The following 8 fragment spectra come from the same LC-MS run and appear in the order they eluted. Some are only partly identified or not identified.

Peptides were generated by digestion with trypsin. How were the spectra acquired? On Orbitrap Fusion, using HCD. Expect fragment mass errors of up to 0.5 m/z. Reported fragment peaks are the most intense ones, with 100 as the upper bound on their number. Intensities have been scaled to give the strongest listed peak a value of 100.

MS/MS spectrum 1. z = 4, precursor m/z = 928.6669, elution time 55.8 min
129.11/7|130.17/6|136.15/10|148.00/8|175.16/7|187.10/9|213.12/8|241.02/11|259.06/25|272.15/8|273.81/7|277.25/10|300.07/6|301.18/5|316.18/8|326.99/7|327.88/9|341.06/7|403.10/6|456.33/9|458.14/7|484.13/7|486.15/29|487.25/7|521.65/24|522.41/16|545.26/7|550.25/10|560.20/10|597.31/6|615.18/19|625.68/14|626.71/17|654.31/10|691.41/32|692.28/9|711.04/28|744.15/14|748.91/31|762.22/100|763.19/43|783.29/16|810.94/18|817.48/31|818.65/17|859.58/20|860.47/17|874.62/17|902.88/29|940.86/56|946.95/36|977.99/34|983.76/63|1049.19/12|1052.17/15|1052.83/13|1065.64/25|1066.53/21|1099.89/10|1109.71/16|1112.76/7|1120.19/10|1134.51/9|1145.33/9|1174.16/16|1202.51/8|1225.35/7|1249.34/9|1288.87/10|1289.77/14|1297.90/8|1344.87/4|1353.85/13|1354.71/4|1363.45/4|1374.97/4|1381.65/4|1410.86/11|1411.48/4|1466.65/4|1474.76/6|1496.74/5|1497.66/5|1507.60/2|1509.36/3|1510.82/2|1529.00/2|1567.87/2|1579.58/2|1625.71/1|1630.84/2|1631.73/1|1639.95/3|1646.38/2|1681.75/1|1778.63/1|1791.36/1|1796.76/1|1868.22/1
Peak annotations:
- 148.00: y1
- 277.25: y2
- 550.25: y5
- 762.22: y7
- 1363.45: y12
- 654.31: b5
- 327.88: b5^2+
- 456.33: b8^2+
- 1497.66: b13
- 874.62: b15^2+
- 1052.17: b18^2+
- 1109.71: b19^2+
- 1174.16: b20^2+
- 783.29: b20^3+
- 1353.85: b23^2+
- 902.88: b23^3+
- 1410.86: b24^2+
- 940.86: b24^3+
- 1474.76: b25^2+
- 983.76: b25^3+
- 1145.33: b30^3+
- 259.06: y2-H2O
- 744.15: y7-H2O
- 1344.87: b23-H2O^2+
- 129.11: a1
- 763.19: y7 isotope
Match: RLIRDGEAM[Oxidation]PVENHLQLNDETEENQPDSGEEE with an M+2 precursor
Confidence: tentative, 40%
Also possible: RLIRDGEAM[Oxidation]PVENHLQLNDETEEN[Deamidated]QPDSGEEE with an M+1 precursor, speculative, 30%; RLIRDGEAM[Oxidation]PVENHLQLN[Deamidated]DETEENQPDSGEEE with an M+1 precursor, speculative, 10%; RLIRDGEAM[Oxidation]PVENHLQLNDETEENQ[Deamidated]PDSGEEE with an M+1 precursor, speculative, 10%
A deamidated peptide is hard to tell from a heavier isotope of the unmodified one.
Observed mass: 3710.638 Da (M+2 peak)

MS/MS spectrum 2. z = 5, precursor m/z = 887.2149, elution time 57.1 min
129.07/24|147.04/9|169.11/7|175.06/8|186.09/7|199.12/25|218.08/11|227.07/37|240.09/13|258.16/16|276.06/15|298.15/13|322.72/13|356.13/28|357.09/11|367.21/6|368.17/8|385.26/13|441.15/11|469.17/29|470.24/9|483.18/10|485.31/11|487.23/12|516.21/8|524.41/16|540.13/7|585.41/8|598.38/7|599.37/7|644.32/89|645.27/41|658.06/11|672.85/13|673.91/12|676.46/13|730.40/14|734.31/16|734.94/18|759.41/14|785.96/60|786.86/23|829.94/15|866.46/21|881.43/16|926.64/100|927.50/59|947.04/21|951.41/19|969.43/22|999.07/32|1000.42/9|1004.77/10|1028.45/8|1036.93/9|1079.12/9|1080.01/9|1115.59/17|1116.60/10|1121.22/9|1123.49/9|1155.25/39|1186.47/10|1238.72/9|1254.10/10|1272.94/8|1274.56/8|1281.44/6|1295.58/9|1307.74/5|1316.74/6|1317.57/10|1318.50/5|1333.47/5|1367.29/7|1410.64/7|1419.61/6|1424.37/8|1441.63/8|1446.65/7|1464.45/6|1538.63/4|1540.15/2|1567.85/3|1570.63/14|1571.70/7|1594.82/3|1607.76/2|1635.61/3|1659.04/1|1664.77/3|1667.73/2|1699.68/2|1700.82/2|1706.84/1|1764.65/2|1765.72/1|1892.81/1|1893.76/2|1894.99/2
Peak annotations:
- 147.04: y1
- 276.06: y2
- 644.32: y5
- 322.72: y5^2+
- 759.41: y6
- 1115.59: y9
- 1186.47: y10
- 672.85: y12^2+
- 1570.63: y14
- 785.96: y14^2+
- 1699.68: y15
- 1121.22: y20^2+
- 1254.10: y22^2+
- 1441.63: y25^2+
- 999.07: y26^3+
- 1155.25: y30^3+
- 487.23: b4
- 969.43: b9
- 485.31: b9^2+
- 598.38: b11^2+
- 1281.44: b22^2+
- 1317.57: b23^2+
- 1295.58: b35^3+
- 129.07: y1-H2O
- 240.09: b2-H2O
- 368.17: b3-H2O
- 469.17: b4-H2O
- 881.43: b8-NH3
- 951.41: b9-H2O
- 1419.61: b13-H2O
- 1664.77: b15-NH3
- 258.16: b2 or y2-H2O
- 645.27: y5 isotope
- 1116.60: y9 isotope
- 1571.70: y14 isotope
- 1700.82: y15 isotope
Match: EQKTPEGQAPEEIIMDQHEEIEAVEPEASAEQVDPRDEK with an M+1 precursor
Confidence: fair, 75%
Also possible: EQKTPEGQAPEEIIMDQ[Deamidated]HEEIEAVEPEASAEQVDPRDEK, speculative, 15%
Observed mass: 4431.038 Da (M+1 peak)

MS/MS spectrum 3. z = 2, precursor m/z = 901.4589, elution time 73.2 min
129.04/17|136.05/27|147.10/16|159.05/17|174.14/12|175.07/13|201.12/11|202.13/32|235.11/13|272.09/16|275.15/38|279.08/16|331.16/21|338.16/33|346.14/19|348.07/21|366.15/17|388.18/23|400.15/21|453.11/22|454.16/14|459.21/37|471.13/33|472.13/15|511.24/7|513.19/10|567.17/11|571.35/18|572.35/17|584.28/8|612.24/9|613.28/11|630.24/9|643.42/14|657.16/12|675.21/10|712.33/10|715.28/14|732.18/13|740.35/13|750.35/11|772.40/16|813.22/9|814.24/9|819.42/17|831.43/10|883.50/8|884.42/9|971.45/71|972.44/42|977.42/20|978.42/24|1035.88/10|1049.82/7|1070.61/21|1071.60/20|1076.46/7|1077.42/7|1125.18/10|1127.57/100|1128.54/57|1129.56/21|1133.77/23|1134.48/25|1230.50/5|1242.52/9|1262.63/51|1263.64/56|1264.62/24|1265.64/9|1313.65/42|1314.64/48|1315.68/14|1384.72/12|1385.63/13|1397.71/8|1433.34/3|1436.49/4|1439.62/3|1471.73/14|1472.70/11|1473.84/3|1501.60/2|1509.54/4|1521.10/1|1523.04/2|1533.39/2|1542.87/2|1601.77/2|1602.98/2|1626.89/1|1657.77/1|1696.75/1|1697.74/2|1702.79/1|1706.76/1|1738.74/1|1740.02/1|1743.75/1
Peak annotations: nothing assigned
Match: no confident match
Observed mass: 1800.903 Da

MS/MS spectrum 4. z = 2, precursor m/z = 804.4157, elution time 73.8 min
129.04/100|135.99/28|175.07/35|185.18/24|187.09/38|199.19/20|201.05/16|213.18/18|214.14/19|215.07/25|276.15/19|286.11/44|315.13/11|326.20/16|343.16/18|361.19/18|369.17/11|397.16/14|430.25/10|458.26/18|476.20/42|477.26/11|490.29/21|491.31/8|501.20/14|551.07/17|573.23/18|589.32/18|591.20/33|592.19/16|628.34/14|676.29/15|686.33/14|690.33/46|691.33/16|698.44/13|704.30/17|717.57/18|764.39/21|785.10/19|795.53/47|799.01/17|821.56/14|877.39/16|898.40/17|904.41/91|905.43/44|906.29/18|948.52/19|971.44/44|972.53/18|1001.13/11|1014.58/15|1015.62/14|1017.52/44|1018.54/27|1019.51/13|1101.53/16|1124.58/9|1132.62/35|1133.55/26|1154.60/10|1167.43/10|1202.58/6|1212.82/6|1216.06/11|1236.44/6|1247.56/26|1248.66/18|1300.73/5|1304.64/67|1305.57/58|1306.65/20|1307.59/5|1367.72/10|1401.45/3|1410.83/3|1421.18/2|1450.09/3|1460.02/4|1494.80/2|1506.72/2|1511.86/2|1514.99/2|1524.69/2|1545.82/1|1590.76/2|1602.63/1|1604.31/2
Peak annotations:
- 175.07: y1
- 490.29: y4
- 589.32: y5
- 690.33: y6
- 904.41: y8
- 1017.52: y9
- 1132.62: y10
- 1247.56: y11
- 1304.64: y12
- 361.19: b3
- 476.20: b4
- 591.20: b5
- 704.30: b6
- 286.11: b2-H2O
- 343.16: b3-H2O
- 458.26: b4-H2O
- 573.23: b5-H2O
- 686.33: b6-H2O
- 1101.53: b10-NH3
- 1202.58: b11-NH3
- 676.29: a6
- 276.15: y2 or a2
- 795.53: precursor-H2O^2+
- 477.26: b4 isotope
- 491.31: y4 isotope
- 592.19: b5 isotope
- 691.33: y6 isotope
- 905.43: y8 isotope
- 1018.54: y9 isotope
- 1133.55: y10 isotope
- 1248.66: y11 isotope
- 1305.57: y12 isotope
Match: [Formyl]-FKGDDIVDTVTLTR
Confidence: good, 90%
Elemental formula: C70H114N18O25 | Error: -2.1 ppm | Explained intensity: 54% | Observed mass: 1606.817 Da

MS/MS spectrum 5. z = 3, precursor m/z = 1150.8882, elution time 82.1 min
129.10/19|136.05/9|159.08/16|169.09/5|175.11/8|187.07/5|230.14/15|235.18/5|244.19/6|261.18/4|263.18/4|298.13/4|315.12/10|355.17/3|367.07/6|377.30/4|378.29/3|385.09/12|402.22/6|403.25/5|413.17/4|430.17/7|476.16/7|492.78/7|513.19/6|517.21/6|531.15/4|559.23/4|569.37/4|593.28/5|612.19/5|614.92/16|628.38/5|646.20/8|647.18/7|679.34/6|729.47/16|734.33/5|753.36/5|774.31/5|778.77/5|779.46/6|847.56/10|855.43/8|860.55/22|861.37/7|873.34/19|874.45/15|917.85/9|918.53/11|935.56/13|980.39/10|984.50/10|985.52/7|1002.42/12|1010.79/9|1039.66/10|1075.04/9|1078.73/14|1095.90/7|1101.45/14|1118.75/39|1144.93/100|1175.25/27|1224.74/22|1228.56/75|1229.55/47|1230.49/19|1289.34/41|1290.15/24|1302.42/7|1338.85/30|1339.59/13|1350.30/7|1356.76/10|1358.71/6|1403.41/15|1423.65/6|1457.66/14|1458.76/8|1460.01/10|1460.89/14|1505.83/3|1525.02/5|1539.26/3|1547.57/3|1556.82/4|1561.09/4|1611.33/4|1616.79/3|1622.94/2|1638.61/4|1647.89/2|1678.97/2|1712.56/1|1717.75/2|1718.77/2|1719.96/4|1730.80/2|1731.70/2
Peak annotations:
- 175.11: y1
- 377.30: y3
- 476.16: y4
- 734.33: y6
- 847.56: y7
- 984.50: y8
- 1228.56: y10
- 614.92: y10^2+
- 1356.76: y11
- 1457.66: y12
- 729.47: y12^2+
- 1556.82: y13
- 1719.96: y14
- 860.55: y14^2+
- 917.85: y15^2+
- 1039.66: y18^2+
- 1075.04: y19^2+
- 1118.75: y20^2+
- 1175.25: y21^2+
- 1289.34: y23^2+
- 1338.85: y24^2+
- 935.56: y25^3+
- 1460.01: y26^2+
- 1078.73: y28^3+
- 531.15: b4
- 646.20: b5
- 774.31: b6
- 873.34: b7
- 1002.42: b8
- 1101.45: b9
- 1730.80: b16
- 1358.71: b24^2+
- 1339.59: y11-NH3
- 385.09: b3-H2O
- 513.19: b4-H2O
- 855.43: b7-H2O
- 1010.79: y17^2+ or y27-H2O^3+
- 1224.74: y22^2+ or b22-H2O^2+
- 1144.93: precursor-H2O^3+
- 136.05: immonium Y
- 159.08: immonium W
- 985.52: y8 isotope
- 1229.55: y10 isotope
- 1458.76: y12 isotope
- 1731.70: b16 isotope
Match: ESWQDKVEVLSAGADDYVTKPFHIEEVMAR with an M+1 precursor
Confidence: tentative, 55%
Observed mass: 3449.643 Da (M+1 peak)

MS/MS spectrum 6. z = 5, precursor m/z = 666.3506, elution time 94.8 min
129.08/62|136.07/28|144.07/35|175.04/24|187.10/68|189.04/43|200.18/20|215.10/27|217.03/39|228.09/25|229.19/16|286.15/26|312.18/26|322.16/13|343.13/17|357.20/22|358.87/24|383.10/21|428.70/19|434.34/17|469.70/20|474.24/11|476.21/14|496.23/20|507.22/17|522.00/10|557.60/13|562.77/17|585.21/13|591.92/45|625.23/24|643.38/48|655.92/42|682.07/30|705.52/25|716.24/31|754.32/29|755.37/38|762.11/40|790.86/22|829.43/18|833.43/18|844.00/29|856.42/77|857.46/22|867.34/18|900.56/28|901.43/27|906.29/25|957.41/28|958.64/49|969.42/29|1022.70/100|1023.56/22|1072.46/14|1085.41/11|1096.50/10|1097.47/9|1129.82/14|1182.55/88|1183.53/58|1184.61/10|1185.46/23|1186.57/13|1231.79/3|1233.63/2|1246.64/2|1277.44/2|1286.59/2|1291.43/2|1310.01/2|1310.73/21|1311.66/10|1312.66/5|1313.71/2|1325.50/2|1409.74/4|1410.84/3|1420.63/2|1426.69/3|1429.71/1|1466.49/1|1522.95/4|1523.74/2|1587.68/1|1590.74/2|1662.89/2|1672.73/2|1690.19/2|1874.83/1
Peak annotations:
- 175.04: y1
- 383.10: y3
- 496.23: y4
- 625.23: y5
- 754.32: y6
- 867.34: y7
- 434.34: y7^2+
- 469.70: y8^2+
- 1085.41: y9
- 1182.55: y10
- 591.92: y10^2+
- 1310.73: y11
- 655.92: y11^2+
- 1409.74: y12
- 705.52: y12^2+
- 1522.95: y13
- 762.11: y13^2+
- 958.64: y16^2+
- 1022.70: y18^2+
- 682.07: y18^3+
- 1072.46: y19^2+
- 1129.82: y20^2+
- 217.03: b2
- 716.24: b6
- 358.87: b6^2+
- 829.43: b7
- 957.41: b9
- 1185.46: b11
- 228.09: y2-H2O
- 312.18: b3-H2O
- 755.37: b15-H2O^2+
- 189.04: a2
- 136.07: immonium Y
- 1183.53: y10 isotope
- 1186.57: b11 isotope
- 1311.66: y11 isotope
- 1410.84: y12 isotope
Match: DTLTDK[Acetyl]IAGLDVGADDYLVKPFALEELHAR
Confidence: good, 85%
Elemental formula: C149H235N37O49 | Error: +4.0 ppm | Explained intensity: 56% | Observed mass: 3326.717 Da

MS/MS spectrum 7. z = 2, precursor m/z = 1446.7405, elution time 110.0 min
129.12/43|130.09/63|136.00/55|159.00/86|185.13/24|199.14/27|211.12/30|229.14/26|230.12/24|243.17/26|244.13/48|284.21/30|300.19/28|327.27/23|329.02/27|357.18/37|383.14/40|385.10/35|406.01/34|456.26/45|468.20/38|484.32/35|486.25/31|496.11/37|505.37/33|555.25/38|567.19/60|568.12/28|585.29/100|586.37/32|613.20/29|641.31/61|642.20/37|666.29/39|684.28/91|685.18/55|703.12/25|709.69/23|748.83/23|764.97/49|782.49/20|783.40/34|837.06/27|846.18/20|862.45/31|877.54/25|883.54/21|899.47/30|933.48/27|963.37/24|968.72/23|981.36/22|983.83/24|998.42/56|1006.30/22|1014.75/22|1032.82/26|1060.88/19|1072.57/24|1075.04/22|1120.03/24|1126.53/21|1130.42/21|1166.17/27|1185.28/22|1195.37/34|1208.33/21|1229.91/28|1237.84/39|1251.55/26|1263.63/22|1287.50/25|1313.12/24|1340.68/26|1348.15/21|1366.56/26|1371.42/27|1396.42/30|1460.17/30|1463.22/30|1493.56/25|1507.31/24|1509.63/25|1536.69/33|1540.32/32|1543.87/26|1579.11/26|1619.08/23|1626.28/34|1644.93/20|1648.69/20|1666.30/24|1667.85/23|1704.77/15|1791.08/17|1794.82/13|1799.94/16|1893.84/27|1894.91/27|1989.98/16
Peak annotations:
- 244.13: y2
- 933.48: y8
- 1195.37: y10
- 1893.84: y17
- 229.14: b2
- 585.29: b6
- 684.28: b7
- 783.40: b8
- 998.42: b10
- 211.12: b2-H2O
- 383.14: b4-H2O
- 496.11: b5-H2O
- 567.19: b6-H2O
- 666.29: b7-H2O
- 981.36: b10-NH3
- 1493.56: b16-NH3
- 486.25: a5
- 136.00: immonium Y
- 159.00: immonium W
- 568.12: b6-H2O isotope
- 586.37: b6 isotope
- 1894.91: y17 isotope
Match: EVGDLAVVNTPAGEASWYVNAIEYVKP with an M+1 precursor
Confidence: good, 90%
Elemental formula: C132H199N31O42 | Explained intensity: 31% | Observed mass: 2891.466 Da (M+1 peak)

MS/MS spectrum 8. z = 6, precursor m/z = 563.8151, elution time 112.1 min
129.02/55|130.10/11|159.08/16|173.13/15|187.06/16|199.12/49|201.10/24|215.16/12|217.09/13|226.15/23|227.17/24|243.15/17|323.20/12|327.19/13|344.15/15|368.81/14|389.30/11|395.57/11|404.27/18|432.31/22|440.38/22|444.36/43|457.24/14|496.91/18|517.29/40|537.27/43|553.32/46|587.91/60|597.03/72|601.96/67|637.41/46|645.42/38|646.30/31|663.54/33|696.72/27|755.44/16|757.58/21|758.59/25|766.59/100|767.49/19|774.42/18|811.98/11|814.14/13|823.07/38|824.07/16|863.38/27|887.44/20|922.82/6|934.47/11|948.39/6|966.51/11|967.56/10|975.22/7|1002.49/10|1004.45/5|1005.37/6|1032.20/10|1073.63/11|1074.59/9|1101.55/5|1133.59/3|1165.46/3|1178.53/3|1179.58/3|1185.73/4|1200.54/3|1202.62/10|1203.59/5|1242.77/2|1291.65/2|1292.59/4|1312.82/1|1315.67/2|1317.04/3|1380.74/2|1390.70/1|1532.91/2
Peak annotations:
- 432.31: y4
- 1532.91: y14
- 966.51: y17^2+
- 637.41: b6
- 863.38: b8
- 1073.63: b10
- 537.27: b10^2+
- 1202.62: b11
- 601.96: b11^2+
- 922.82: b16^2+
- 129.02: y1-H2O
- 1185.73: b11-NH3
- 1312.82: b12-H2O
- 1074.59: b10 isotope
- 1203.59: b11 isotope
Match: GRPIVNLLPLEQDERITAILPVTEFEEGVK with an M+2 precursor
Confidence: speculative, 25%
Observed mass: 3376.847 Da (M+2 peak)